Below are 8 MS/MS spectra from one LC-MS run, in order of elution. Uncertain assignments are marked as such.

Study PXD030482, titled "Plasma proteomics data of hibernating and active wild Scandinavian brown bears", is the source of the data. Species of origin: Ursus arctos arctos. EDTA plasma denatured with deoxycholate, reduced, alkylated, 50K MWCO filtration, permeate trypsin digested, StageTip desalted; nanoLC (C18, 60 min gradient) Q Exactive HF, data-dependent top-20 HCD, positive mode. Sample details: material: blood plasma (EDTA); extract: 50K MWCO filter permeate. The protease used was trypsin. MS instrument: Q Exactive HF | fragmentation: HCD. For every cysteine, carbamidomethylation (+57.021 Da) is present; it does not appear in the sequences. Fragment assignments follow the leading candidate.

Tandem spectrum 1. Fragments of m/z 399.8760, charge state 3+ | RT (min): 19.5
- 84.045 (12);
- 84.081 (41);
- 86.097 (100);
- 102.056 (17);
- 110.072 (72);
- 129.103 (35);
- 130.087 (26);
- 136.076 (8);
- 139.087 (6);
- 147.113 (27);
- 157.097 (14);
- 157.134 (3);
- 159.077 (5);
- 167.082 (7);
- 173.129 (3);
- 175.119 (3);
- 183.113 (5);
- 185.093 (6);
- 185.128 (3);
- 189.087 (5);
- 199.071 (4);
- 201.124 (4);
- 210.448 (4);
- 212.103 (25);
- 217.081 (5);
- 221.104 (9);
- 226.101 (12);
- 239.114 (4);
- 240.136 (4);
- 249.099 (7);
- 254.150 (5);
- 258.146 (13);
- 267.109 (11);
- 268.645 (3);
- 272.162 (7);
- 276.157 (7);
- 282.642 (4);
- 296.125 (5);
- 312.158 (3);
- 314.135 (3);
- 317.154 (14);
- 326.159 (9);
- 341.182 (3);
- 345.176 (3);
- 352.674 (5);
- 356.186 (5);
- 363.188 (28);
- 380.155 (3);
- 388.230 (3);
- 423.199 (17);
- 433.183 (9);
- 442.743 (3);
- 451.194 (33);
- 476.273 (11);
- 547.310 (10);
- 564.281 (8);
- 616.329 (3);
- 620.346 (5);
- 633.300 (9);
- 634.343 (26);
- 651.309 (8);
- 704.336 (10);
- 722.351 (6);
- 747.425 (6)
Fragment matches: 84.045: E-H2O immonium | 84.081: K-NH3 immonium | 86.097: L/I immonium | 102.056: E immonium | 110.072: H immonium | 129.103: y1-H2O | 130.087: y1-NH3 | 147.113: y1 | 157.097: a2 | 157.134: int. AL-CO | 159.077: int. SA | 167.082: b2-H2O | 173.129: int. LS-CO | 183.113: int. LS-H2O | 185.093: b2 | 185.128: int. AL | 189.087: int. SE-CO | 199.071: int. SE-H2O | 201.124: int. LS | 217.081: int. SE | 226.101: b4++ | 239.114: int. EH-CO | 249.099: int. EH-H2O | 254.150: int. LSA-H2O | 258.146: y2-H2O | 267.109: int. EH | 272.162: int. LSA | 276.157: y2 | 282.642: b5++ | 296.125: b3-H2O | 314.135: b3 | 317.154: b6-H2O++ | 326.159: b6++ | 345.176: y3-H2O | 352.674: b7-H2O++ | 363.188: y3 | 423.199: a4 | 433.183: b4-H2O | 442.743: y8++ | 451.194: b4 | 476.273: y4 | 547.310: y5 | 564.281: b5 | 616.329: y6-H2O | 633.300: b6-H2O | 634.343: y6 | 651.309: b6 | 704.336: b7-H2O | 722.351: b7 | 747.425: y7
Top candidate: [+26.0157]-ASEHLSALSEK
Match confidence: 85%

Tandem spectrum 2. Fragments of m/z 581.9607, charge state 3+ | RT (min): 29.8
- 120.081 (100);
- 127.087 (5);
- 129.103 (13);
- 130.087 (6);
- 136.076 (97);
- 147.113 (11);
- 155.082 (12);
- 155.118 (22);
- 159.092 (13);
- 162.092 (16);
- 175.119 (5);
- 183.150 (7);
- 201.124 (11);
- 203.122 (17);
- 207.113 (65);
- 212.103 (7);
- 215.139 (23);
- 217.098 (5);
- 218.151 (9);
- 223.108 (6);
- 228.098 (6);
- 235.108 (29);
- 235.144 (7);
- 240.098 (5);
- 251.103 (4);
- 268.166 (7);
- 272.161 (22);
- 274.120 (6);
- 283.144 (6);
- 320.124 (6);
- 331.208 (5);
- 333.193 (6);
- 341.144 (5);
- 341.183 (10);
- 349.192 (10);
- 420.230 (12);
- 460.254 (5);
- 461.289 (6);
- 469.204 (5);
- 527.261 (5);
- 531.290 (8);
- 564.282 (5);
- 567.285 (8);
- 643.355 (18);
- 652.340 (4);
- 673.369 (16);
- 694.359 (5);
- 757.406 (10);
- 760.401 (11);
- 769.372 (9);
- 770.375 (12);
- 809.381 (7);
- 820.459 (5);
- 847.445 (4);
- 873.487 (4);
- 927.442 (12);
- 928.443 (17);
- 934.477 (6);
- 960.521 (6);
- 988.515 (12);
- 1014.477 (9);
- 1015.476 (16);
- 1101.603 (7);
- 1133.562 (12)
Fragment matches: 129.103: y1-H2O | 130.087: y1-NH3 | 136.076: Y immonium | 147.113: y1 | 159.092: W immonium | 207.113: a2 | 217.098: b2-H2O | 235.108: b2 | 333.193: y2 | 341.183: int. PDK | 461.289: y3 | 527.261: int. PDKW | 673.369: y5 | 760.401: y6 | 873.487: y7 | 988.515: y8 | 1101.603: y9
Top candidate: YAASSYLS[+27.9949]LSPDKWK
Match confidence: 70%
Other contenders: YAAS[+27.9949]SYLSLSPDKWK (prob. 10%); YAASS[+27.9949]YLSLSPDKWK (prob. 10%)
Too few site-determining ions to place the modification firmly.

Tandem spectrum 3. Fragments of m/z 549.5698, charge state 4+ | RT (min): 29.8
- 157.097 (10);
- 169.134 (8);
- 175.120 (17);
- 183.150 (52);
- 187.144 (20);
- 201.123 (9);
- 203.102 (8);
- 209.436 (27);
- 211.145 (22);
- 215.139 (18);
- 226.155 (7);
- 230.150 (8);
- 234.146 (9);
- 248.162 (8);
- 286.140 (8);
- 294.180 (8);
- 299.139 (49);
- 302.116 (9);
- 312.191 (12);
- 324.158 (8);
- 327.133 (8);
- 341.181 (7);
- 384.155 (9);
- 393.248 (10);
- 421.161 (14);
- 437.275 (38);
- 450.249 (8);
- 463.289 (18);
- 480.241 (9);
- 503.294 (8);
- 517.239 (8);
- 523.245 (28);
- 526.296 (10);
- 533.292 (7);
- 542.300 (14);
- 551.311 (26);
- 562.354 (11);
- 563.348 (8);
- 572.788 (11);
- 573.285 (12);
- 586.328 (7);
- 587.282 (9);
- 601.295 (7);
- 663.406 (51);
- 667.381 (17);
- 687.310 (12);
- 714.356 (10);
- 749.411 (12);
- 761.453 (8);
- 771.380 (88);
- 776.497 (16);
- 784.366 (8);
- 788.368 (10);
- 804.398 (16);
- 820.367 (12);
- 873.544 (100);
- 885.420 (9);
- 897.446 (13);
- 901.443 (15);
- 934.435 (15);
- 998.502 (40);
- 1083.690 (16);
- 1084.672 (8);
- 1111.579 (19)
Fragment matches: 187.144: a2 | 215.139: b2 | 294.180: int. PIT-H2O | 312.191: int. PIT | 341.181: int. PKD | 437.275: y8++ | 463.289: y4 | 562.354: y5 | 663.406: y6 | 776.497: y7 | 873.544: y8 | 901.443: b8 | 998.502: b9 | 1083.690: y10 | 1111.579: b10
Top candidate: LTMNTPKDPLPLPITVSTKK as its M+1 isotope
Match confidence: 90%

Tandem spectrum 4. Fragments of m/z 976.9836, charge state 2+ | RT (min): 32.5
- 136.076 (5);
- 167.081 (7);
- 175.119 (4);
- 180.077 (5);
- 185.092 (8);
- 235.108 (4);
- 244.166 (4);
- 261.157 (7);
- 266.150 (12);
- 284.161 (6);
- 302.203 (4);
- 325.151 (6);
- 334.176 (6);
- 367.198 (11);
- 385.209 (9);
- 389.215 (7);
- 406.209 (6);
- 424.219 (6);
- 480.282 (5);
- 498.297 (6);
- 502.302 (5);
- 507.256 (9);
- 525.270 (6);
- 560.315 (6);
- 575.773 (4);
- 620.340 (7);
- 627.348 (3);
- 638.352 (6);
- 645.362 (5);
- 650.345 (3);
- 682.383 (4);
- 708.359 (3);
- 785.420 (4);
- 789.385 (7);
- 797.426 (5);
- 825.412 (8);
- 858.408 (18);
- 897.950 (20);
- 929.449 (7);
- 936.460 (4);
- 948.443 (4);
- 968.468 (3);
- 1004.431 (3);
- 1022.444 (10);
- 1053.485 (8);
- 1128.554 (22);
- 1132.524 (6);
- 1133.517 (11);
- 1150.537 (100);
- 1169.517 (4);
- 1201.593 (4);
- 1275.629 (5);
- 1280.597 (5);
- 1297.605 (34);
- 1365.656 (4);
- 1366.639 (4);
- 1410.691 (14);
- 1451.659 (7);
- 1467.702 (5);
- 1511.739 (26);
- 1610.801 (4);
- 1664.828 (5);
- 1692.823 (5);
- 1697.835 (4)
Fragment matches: 167.081: int. PS-H2O | 185.092: int. PS | 261.157: y2 | 266.150: int. PSV-H2O | 284.161: int. PSV | 325.151: b4-H2O | 385.209: int. PSVT | 389.215: y4 | 424.219: b5-H2O | 498.297: int. PSVTL | 502.302: y5 | 525.270: b6-H2O | 575.773: y11++ | 638.352: b7-H2O | 645.362: int. PSVTLF | 785.420: b8-H2O | 897.950: y17++ | 968.468: prec-NH3++ | 1053.485: y10 | 1132.524: y11-H2O | 1133.517: y11-NH3 | 1150.537: y11 | 1297.605: y12 | 1410.691: y13 | 1451.659: b14 | 1511.739: y14 | 1610.801: y15 | 1664.828: a17 | 1692.823: b17 | 1697.835: y16
Top candidate: SAPSVTLFPPSSEELGANK + a sodium ion in place of a proton (+21.982 Da) (site open)
Match confidence: 90%

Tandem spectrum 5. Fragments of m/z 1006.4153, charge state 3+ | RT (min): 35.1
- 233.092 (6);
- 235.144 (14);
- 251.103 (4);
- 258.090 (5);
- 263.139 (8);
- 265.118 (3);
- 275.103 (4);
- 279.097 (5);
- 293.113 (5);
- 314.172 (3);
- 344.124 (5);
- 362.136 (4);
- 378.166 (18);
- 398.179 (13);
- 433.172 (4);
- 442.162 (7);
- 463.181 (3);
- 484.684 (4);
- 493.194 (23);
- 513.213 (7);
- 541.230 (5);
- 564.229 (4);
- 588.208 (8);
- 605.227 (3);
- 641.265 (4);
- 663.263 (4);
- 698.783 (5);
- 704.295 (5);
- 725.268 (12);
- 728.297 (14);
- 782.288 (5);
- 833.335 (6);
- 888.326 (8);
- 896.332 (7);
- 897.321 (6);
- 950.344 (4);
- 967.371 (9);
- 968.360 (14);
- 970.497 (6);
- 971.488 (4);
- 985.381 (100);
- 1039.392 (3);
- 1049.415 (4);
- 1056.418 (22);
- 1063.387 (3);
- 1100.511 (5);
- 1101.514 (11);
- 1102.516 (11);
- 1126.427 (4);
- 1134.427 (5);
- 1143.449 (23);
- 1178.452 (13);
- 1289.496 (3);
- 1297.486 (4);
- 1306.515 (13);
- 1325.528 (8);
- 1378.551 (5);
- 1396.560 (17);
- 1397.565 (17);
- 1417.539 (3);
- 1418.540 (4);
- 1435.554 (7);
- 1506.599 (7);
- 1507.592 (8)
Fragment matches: 233.092: int. YS-H2O | 235.144: a2 | 251.103: int. YS | 258.090: int. PC | 263.139: b2 | 265.118: int. YE-CO | 275.103: int. YE-H2O | 279.097: int. YD | 293.113: int. YE | 314.172: int. IAE | 378.166: b3 | 398.179: y4 | 442.162: int. YDY | 463.181: int. DEFA | 484.684: y9-NH3++ | 493.194: y9++ | 541.230: b4 | 588.208: int. PCSQD | 605.227: int. YDYY | 641.265: y6 | 704.295: b5 | 725.268: int. PCSQDH | 728.297: y7 | 833.335: b6 | 888.326: y8 | 967.371: y9-H2O | 968.360: y9-NH3 | 985.381: y9 | 1039.392: y10-NH3 | 1049.415: b8 | 1056.418: y10 | 1126.427: y11-NH3 | 1143.449: y11 | 1178.452: b9 | 1289.496: y12-NH3 | 1306.515: y12 | 1325.528: b10 | 1378.551: b11-H2O | 1396.560: b11 | 1397.565: b24-H2O++ | 1417.539: y13-H2O | 1418.540: y13-NH3 | 1435.554: y13 | 1506.599: y14 | 1507.592: y14 isotope
Top candidate: VYDYYETDEFAIAEYSAPCSQDHGNA as its M+2 isotope
Match confidence: 99%

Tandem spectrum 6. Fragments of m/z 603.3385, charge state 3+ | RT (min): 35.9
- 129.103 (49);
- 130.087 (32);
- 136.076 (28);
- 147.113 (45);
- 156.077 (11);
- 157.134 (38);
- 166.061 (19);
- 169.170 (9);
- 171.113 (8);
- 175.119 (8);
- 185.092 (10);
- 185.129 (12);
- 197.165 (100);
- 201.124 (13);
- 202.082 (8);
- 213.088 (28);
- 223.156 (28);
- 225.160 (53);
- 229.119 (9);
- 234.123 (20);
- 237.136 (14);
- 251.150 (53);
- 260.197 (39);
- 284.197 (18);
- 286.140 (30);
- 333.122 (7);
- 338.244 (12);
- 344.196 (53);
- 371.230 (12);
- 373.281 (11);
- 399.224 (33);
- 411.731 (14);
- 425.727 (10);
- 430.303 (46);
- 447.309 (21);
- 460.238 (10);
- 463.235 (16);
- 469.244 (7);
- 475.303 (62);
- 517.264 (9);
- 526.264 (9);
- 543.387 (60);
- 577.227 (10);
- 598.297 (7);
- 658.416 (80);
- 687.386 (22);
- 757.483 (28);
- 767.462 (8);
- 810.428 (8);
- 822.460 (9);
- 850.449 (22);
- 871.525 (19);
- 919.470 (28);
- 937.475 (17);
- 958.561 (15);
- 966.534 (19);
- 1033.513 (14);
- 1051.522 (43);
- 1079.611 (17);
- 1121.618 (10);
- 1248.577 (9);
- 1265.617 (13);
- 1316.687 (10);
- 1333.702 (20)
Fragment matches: 129.103: y1-H2O | 130.087: y1-NH3 | 136.076: Y immonium | 147.113: y1 | 171.113: int. IG | 185.092: int. PD-CO | 197.165: a2 | 201.124: int. DI-CO | 202.082: int. SN | 213.088: int. PD | 223.156: int. LH-CO | 225.160: b2 | 229.119: int. DI | 251.150: int. LH | 260.197: y2 | 284.197: int. IGL | 286.140: int. DIG | 338.244: b3 | 344.196: b6++ | 373.281: y3 | 399.224: int. DIGL | 425.727: b7++ | 430.303: y4 | 447.309: a4 | 460.238: b8-H2O++ | 469.244: b8++ | 475.303: b4 | 517.264: b9-H2O++ | 526.264: b9++ | 543.387: y5 | 577.227: int. PDYSN | 658.416: y6 | 687.386: b6 | 757.483: y7 | 850.449: b7 | 871.525: y8 | 919.470: b8-H2O | 937.475: b8 | 958.561: y9 | 1033.513: b9-H2O | 1051.522: b9 | 1121.618: y10 | 1265.617: b11 | 1316.687: y12-NH3 | 1333.702: y12
Top candidate: [+26.0157]-VVLHPDYSNVDIGLIK
Match confidence: 80%

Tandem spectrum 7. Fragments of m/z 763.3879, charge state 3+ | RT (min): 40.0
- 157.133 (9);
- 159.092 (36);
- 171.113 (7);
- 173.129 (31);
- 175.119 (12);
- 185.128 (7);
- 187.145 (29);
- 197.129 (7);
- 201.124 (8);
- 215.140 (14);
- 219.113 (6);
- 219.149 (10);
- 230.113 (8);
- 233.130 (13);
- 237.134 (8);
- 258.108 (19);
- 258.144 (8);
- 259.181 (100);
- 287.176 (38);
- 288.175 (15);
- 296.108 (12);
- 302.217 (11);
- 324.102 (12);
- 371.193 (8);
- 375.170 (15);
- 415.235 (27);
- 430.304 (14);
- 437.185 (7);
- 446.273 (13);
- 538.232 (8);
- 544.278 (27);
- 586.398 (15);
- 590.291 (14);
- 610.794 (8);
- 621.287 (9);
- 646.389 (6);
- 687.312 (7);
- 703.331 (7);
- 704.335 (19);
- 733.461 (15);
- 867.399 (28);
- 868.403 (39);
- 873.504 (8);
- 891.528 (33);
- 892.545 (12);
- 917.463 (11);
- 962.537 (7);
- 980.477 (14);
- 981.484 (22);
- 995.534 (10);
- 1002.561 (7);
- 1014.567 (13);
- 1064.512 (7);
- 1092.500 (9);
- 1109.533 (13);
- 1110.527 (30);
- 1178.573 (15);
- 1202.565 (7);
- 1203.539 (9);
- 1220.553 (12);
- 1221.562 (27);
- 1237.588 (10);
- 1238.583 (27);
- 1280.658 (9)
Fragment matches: 159.092: W immonium | 187.145: y3++ | 197.129: b2-H2O | 215.140: b2 | 375.170: b3 | 430.304: y4 | 437.185: int. LCY | 446.273: y9++ | 538.232: b4 | 586.398: y6 | 733.461: y7 | 891.528: y9 | 1002.561: y10-NH3
Top candidate: TLCYITGWGDTQGTFGVGLLK as its M+1 isotope
Match confidence: 90%

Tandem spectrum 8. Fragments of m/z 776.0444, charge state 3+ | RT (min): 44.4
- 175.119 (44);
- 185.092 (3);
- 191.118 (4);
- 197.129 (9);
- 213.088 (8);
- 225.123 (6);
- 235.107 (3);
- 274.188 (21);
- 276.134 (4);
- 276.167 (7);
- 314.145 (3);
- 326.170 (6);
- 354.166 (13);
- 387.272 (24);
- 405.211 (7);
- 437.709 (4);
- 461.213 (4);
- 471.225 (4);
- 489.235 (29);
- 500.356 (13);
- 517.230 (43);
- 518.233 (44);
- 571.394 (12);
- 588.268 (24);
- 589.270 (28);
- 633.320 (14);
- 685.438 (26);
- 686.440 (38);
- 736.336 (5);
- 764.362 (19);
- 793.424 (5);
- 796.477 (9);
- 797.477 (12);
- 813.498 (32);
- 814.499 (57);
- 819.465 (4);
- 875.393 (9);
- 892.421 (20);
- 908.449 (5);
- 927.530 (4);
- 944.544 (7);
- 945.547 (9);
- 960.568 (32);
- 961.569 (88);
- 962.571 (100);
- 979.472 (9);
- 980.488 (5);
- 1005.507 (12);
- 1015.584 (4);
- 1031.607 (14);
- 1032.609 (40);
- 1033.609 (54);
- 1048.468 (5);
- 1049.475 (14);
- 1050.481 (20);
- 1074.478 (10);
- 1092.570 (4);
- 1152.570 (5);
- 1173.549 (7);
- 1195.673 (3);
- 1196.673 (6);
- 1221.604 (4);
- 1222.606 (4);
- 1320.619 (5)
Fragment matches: 175.119: y1 | 276.167: y2 | 326.170: b3-NH3 | 405.211: y3 | 437.709: y7-H2O++ | 471.225: b8-H2O++ | 633.320: y5 | 764.362: y6 | 875.393: y7-NH3 | 892.421: y7 | 1005.507: y8 | 1049.475: y17++ | 1074.478: b9 | 1152.570: y9 | 1173.549: b10 | 1320.619: b11
Top candidate: VKDMENLEDVFIQMLDETR as its M+1 isotope
Match confidence: 99%